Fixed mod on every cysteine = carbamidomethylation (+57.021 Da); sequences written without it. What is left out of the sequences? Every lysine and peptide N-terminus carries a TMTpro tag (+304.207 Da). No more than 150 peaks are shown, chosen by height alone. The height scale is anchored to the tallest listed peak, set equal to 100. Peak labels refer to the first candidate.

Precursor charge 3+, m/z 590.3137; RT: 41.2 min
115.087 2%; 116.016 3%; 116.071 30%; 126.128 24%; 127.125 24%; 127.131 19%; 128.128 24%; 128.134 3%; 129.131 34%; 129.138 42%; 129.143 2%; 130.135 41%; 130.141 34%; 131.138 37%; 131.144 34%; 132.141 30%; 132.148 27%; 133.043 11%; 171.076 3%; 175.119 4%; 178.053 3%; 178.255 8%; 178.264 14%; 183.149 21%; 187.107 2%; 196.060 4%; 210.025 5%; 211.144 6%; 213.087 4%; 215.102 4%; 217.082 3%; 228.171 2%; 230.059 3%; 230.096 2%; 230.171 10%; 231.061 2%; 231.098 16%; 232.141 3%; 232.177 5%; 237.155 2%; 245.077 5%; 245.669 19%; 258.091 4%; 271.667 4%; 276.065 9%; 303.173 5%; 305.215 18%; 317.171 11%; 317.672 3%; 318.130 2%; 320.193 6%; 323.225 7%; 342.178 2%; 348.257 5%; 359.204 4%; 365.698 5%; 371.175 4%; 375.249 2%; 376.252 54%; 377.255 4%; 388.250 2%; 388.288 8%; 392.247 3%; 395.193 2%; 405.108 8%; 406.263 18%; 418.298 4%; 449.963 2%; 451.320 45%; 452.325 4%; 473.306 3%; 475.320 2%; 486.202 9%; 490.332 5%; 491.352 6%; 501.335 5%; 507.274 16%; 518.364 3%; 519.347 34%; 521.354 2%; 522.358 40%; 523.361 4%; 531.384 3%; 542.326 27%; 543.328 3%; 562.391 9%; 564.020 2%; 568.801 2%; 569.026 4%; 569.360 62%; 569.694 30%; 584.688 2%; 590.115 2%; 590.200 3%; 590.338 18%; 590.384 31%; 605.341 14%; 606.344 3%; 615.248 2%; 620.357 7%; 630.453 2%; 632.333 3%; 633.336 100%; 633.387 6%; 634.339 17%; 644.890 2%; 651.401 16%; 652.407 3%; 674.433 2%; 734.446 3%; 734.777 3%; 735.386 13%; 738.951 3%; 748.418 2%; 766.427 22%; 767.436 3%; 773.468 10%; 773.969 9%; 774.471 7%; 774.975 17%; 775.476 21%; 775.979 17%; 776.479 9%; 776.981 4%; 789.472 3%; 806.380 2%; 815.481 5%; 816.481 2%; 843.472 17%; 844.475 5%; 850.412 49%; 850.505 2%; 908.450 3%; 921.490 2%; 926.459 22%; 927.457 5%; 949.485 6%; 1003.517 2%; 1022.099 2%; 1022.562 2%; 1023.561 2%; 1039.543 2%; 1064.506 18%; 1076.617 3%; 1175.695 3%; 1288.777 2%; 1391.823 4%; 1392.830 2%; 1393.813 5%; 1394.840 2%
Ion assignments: 126.128 tag reporter, 127.125 tag reporter, 127.131 tag reporter, 128.128 tag reporter, 128.134 tag reporter, 129.131 tag reporter, 129.138 tag reporter, 129.143 tag reporter, 130.135 tag reporter, 130.141 tag reporter, 131.138 tag reporter, 131.144 tag reporter, 132.141 tag reporter, 132.148 tag reporter, 133.043 Imm-C(cam), 305.215 cleaved tag, 348.257 a1, 371.175 CPL internal, 376.252 b1, 377.255 b1 iso1, 405.108 CDE internal, 451.320 y1, 452.325 y1 iso1, 473.306 b2, 486.202 PLCD internal, 522.358 y2, 523.361 y2 iso1, 568.801 y7++, 605.341 a3, 606.344 a3 iso1, 615.248 PLCDE internal, 633.336 b3, 633.387 y3-H2O, 634.339 b3 iso1, 651.401 y3, 652.407 y3 iso1, 748.418 y4-H2O, 766.427 y4, 767.436 y4 iso1, 815.481 a5, 816.481 a5 iso1, 843.472 b5, 844.475 b5 iso1, 908.450 y5-H2O, 926.459 y5, 927.457 y5 iso1, 1039.543 y6
ID: APCPLCDEAK (prob. 99%)
Monoisotopic mass: 1767.9145 Da; Protein match: Glutaredoxin-like protein C5orf63 homolog (Q9CWB7); Taxon: Mus musculus

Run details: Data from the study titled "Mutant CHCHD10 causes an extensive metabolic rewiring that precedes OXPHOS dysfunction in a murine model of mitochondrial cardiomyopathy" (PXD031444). The sample material stems from Mus musculus. Recorded for this sample: material: heart. The proteins underwent trypsin digestion. The peptide ions were fragmented by HCD; the mass spectrometer was Orbitrap Fusion Lumos.